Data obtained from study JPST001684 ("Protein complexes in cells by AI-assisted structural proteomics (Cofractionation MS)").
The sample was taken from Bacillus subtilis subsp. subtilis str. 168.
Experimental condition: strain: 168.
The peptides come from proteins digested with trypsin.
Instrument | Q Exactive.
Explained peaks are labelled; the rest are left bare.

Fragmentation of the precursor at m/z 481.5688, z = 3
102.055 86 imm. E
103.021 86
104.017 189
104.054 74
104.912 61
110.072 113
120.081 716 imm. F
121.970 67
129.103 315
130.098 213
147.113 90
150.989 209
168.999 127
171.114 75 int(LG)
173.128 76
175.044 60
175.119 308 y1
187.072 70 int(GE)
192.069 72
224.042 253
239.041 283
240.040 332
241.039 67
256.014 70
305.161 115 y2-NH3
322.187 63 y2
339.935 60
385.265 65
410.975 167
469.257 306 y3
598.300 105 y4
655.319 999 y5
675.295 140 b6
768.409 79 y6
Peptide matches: {"TKDDQSLGEFFR": "99%"}
PTMs: none
Formula: C63H95N17O22
Mass error: +0.6 ppm
Explained intensity: 50%
Bond coverage: 6 of 11
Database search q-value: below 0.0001
Residues the ladder does not order: T1-S6